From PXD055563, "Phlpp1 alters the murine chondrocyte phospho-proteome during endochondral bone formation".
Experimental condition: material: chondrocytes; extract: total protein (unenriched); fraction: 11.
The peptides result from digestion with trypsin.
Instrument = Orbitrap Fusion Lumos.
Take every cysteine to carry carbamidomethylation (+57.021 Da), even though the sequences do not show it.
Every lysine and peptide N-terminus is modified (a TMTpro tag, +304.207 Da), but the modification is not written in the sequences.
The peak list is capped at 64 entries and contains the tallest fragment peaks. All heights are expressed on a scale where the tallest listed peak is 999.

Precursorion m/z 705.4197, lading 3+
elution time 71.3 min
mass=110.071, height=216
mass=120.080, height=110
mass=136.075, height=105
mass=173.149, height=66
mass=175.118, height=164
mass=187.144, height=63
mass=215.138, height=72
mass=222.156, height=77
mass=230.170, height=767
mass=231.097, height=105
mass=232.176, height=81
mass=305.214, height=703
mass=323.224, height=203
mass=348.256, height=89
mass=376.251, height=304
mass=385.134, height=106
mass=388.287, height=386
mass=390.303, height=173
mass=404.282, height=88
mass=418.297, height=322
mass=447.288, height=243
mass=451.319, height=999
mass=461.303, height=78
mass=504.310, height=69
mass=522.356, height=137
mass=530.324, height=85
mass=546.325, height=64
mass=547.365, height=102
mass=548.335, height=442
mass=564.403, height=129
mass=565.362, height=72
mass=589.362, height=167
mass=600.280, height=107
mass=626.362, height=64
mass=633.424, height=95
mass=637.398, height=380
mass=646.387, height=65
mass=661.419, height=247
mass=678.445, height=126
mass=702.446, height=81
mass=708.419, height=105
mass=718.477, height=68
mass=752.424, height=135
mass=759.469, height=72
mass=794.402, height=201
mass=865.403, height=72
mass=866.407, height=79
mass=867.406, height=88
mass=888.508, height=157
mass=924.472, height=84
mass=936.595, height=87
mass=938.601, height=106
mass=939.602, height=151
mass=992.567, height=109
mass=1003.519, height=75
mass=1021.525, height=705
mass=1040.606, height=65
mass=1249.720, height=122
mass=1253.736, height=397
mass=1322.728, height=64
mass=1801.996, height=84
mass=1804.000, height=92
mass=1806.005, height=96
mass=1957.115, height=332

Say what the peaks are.
y1 (451.32); y6 (1021.53); tag ion (305.21); b3 (548.34); y2 (637.40); b1 (376.25); b4 (661.42); b2 (447.29); y3 (752.42); internal PGDD (385.13); b5++ (547.37); a4 (633.42); a1 (348.26); b3-H2O (530.32); y5 (924.47); y6-H2O (1003.52); internal ATIK (718.48)

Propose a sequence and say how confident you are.
1. AATIKPGDDWK - 99%

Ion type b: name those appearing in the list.
b1, b2, b3, b4 and b5.

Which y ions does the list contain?
y1, y2, y3, y5 and y6.

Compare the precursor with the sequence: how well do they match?
theoretical_mz=705.4191; error=+0.9 ppm.

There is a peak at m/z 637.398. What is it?
The signal at m/z 637.398 is annotated y2: the last 2 residues (WK), charge 1+.